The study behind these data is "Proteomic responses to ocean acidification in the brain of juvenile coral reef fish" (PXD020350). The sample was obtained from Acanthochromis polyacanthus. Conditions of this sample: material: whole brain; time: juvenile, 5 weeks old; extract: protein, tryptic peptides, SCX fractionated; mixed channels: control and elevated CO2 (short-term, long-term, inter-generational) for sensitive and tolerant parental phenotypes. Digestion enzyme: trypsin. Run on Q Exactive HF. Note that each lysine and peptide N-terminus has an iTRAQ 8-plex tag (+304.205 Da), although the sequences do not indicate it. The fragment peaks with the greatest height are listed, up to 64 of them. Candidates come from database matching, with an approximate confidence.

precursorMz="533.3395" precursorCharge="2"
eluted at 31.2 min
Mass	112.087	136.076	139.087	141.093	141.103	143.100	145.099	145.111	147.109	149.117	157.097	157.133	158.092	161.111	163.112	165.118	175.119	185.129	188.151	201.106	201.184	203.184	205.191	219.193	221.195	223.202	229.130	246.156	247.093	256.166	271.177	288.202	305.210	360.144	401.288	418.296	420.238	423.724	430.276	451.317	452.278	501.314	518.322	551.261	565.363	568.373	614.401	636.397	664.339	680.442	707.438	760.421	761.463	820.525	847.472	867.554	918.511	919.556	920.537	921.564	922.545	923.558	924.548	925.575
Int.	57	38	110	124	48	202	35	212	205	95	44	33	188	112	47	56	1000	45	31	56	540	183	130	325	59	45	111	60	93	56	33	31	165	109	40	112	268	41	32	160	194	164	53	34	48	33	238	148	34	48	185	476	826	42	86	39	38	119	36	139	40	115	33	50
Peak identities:
175.119,y1 +R
246.156,y2 +A
430.276,y4 +AL
501.314,y5 +A
614.401,y6 +L
452.278,b1 +F
565.363,b2 +L
636.397,b3 +A
707.438,b4 +A
820.525,b5 +L
158.092,y1-NH3
229.130,y2-NH3
256.166,internal-LAA
112.087,Imm-R-NH3
305.210,tag ion
Best hit: FLAALAR
Probability: 0.99
Chemical formula: C43[13C]7H84N13[15N]O11
Share of listed intensity explained: 31%
Bond coverage: 6 of 6
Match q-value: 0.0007